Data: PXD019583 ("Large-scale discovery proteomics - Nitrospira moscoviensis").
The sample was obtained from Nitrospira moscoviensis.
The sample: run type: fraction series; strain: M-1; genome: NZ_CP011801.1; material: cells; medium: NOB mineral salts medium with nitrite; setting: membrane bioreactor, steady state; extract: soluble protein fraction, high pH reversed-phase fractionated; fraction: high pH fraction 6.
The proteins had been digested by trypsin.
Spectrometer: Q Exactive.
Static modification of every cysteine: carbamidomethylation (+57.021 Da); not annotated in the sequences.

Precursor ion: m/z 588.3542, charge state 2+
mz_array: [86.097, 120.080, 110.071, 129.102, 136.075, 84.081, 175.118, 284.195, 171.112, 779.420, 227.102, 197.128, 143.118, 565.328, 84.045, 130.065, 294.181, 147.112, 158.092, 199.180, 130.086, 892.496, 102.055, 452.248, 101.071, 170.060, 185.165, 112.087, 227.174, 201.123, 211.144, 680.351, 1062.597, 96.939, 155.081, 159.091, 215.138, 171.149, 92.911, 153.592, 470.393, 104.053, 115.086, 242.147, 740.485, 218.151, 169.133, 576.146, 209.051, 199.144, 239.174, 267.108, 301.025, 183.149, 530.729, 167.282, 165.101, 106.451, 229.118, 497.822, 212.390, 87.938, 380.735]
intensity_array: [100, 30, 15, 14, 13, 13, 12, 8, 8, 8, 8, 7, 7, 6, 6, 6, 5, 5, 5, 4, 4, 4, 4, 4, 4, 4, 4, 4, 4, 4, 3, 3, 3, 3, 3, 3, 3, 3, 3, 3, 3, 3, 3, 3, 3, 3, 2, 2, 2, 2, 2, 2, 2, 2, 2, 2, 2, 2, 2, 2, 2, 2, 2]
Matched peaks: 84.081 is immonium K-NH3; 86.097 is immonium L/I; 120.080 is immonium F; 129.102 is y(1)-H2O; 130.086 is y(1)-NH3; 143.118 is a(2); 147.112 is y(1); 171.112 is b(2); 199.180 is internal LL-CO; 201.123 is internal DL-CO; 227.174 is internal LL; 229.118 is internal DL; 284.195 is b(3); 294.181 is y(2); 452.248 is y(4); 565.328 is y(5); 680.351 is y(6); 779.420 is y(7); 892.496 is y(8); 1062.597 is y(10)
Call: IGLLVDLGTFK
Confidence: 99%
Formula: C56H94N12O15 | Monoisotopic mass: 1174.6962 Da | Error: -2.0 ppm | Matched intensity: 59% | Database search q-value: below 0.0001 | Protein match: Acetyl-coenzyme A carboxylase carboxyl transferase subunit beta (accD, A0A0K2GA92) | Position in protein: 62-72 | Stretches of unproven order: G8-T9